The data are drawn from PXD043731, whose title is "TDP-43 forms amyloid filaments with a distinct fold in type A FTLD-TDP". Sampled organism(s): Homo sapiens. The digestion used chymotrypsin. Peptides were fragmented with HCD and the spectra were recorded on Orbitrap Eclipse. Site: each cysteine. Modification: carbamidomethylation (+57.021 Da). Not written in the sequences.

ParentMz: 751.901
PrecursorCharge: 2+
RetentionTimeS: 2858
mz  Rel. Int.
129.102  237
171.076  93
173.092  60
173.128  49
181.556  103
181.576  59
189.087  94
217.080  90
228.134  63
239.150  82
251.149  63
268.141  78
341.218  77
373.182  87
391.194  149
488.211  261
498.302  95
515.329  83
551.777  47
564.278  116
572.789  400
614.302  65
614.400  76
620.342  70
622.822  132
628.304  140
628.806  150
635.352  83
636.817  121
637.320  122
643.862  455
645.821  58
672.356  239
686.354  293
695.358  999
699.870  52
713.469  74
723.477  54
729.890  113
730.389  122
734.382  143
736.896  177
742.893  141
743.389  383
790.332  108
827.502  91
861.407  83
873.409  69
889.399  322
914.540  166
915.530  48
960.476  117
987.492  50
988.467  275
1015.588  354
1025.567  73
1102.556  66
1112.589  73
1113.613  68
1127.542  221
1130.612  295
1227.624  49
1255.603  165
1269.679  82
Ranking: {"SERDTSNVVRQVL": "high, 99%"}
Mods: none | Chemical formula: C61H107N21O23 | Backbone bonds with an ion: 11 of 12 | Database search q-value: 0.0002 | Protein: CaM kinase-like vesicle-associated protein (CAMKV, Q8NCB2) | Organism: Homo sapiens | Precursor neutral mass: 1501.787 Da
Ion assignments:
mz,ion
643.862,y11²⁺
572.789,b10²⁺
743.389,precursor-NH3²⁺
1015.588,y9
889.399,b8
1130.612,y10
686.354,b12²⁺
988.467,b9
488.211,b4
1127.542,b10-NH3
914.540,y8
1255.603,b11-NH3
628.806,b11-NH3²⁺ isotope
742.893,precursor-H2O²⁺
628.304,b11-NH3²⁺
637.320,b11²⁺ isotope
636.817,b11²⁺
960.476,a9
564.278,b10-NH3²⁺
790.332,b7
498.302,y4-NH3
189.087,a2
827.502,y7
217.080,b2
373.182,b3
515.329,y4
861.407,a8
635.352,y11-NH3²⁺
1269.679,y11-NH3
341.218,y3-H2O
614.400,y5
713.469,y6
228.134,int QV
699.870,y12-NH3²⁺